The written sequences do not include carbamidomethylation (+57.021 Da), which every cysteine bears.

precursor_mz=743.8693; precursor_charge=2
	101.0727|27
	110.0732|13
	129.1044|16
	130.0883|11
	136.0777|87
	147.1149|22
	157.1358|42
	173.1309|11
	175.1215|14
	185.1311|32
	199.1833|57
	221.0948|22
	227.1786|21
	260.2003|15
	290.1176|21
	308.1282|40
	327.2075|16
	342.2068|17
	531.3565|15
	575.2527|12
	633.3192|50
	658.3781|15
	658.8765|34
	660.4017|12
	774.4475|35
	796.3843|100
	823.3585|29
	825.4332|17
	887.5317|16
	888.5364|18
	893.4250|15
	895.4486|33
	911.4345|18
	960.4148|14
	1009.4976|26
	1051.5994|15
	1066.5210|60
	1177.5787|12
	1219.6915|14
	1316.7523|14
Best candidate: YGSLGNVYGSQWR
How sure: 99%
Modified residues: none | Precursor error: +16.1 ppm | Intensity explained: 50% | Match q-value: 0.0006 | Measured neutral mass: 1485.724 Da | Order not fixed by the main ion series: Y1-G2, S10-W12
What each peak is: 101.0727 is imm Q, 136.0777 is imm Y, 175.1215 is y_1+, 221.0948 is b_2+, 290.1176 is b_3-H2O+, 308.1282 is b_3+, 575.2527 is b_6-NH3+, 633.3192 is y_5+, 796.3843 is y_6+, 893.4250 is b_9-H2O+, 895.4486 is y_7+, 911.4345 is b_9+, 1009.4976 is y_8+, 1066.5210 is y_9+

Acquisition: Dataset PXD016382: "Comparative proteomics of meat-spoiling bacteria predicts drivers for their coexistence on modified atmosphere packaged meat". Recorded for this sample: material: bacterial cells; medium: meat simulation medium; time: exponential growth phase. Digestion protease: trypsin. Which instrument and fragmentation? Q Exactive HF-X and HCD.